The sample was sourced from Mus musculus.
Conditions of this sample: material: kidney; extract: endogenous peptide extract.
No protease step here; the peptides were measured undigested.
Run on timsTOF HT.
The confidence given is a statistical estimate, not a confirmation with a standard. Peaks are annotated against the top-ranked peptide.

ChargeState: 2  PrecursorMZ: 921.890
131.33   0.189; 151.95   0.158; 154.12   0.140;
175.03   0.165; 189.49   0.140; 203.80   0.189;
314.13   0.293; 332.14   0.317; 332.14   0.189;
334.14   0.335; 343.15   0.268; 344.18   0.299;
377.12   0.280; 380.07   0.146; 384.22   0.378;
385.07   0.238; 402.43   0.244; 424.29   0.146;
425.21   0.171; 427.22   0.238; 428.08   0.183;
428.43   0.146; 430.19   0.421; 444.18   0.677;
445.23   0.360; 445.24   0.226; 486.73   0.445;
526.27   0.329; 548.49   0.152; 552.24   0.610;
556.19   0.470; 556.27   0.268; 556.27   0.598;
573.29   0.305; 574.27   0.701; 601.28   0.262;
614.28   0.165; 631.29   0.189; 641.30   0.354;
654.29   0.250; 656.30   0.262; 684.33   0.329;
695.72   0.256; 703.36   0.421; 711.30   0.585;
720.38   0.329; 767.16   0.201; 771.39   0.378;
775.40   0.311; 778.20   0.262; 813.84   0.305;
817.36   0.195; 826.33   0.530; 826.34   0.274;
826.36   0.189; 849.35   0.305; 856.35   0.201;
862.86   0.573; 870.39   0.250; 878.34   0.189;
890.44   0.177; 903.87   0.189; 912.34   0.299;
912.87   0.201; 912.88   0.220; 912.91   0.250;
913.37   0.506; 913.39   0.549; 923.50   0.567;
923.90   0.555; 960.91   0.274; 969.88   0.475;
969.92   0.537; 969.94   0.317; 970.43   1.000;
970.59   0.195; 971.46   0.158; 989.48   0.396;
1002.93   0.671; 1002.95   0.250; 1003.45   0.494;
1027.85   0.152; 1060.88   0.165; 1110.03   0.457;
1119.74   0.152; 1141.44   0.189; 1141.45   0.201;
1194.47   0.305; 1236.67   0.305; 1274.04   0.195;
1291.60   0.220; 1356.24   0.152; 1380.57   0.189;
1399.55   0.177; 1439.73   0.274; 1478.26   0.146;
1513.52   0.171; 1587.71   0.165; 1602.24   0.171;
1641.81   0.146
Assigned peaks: 574.27 b5 | 711.30 y7 | 862.86 y17-NH3++ | 826.33 y8 | 913.37 precursor-NH3++ | 430.19 y4 | 445.23 b4 | 684.33 b7-H2O | 1194.47 y12-H2O | 344.18 internal ETI | 314.13 b3-H2O | 556.27 b5-H2O | 654.29 y6 | 870.39 b9-H2O | 427.22 b4-H2O | 912.88 precursor-H2O++ | 817.36 b8 | 332.14 b3 | 631.29 b6 | 1141.44 y11
Suggested sequence: TETIEGADAEDGHSPGEQ
Match confidence: 99%
Runners-up: none found
Calculated mass: 1841.7551 Da
Explained intensity: 23%
Neutral mass: 1841.765 Da
Residues the ladder does not order: T1-T3, A9-E10, H13-S14, P15-Q18